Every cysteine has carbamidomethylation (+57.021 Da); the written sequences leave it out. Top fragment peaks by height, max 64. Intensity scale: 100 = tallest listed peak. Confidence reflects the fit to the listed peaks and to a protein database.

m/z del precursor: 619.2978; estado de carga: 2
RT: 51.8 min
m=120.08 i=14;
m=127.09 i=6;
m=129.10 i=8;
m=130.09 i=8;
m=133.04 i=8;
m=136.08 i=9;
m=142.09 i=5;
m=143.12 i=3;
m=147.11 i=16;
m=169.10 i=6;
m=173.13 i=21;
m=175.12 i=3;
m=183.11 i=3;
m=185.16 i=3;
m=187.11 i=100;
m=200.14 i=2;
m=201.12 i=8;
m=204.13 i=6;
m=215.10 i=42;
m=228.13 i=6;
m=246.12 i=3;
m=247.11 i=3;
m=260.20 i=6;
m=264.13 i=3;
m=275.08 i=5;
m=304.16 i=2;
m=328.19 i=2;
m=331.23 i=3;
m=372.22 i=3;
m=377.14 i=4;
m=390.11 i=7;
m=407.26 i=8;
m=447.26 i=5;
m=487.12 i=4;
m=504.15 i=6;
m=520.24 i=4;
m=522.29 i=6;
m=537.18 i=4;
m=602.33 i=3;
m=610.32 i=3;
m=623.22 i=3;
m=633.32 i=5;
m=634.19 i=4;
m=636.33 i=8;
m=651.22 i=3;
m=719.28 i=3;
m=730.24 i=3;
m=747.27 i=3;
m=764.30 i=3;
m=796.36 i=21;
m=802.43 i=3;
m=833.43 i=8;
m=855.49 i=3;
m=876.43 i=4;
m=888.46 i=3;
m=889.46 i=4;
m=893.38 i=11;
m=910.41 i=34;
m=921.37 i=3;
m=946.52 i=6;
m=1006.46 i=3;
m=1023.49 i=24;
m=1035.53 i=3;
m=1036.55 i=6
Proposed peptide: DVLNCNDFIK
Assignment confidence: near certain, 99%
Close rivals: none close
PTMs: only the fixed ones
Chemical formula: C53H84N14O18S
Monoisotopic mass: 1236.5809 Da
Error: +0.1 ppm
Protein: Chondroitin proteoglycan 2-like isoform X1 (LOC116296439, A0A6P8I5Q4)
Residues: 433-442
Measured neutral mass: 1236.581 Da
Order not fixed by the main ion series: D1-V2
Labelled peaks:
120.08 imm(F)
129.10 y1-H2O
130.09 y1-NH3
133.04 imm(C(cam))
147.11 y1
187.11 a2
200.14 LN-CO internal
215.10 b2
228.13 LN internal
260.20 y2
275.08 NC internal
328.19 b3
377.14 NDF internal
390.11 CND internal
407.26 y3
504.15 NCND internal
522.29 y4
537.18 CNDF internal
636.33 y5
796.36 y6
893.38 y7-NH3
910.41 y7
1006.46 y8-NH3
1023.49 y8

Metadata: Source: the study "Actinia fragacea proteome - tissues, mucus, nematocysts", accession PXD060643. The material is from Actinia fragacea. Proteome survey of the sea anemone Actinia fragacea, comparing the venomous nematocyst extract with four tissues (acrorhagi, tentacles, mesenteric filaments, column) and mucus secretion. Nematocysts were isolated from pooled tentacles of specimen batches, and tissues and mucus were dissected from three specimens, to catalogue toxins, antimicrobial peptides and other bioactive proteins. Sample details: material: nematocysts; extract: SDT buffer protein extract, trypsin digest. The digestion used trypsin. Instrument | Q Exactive HF.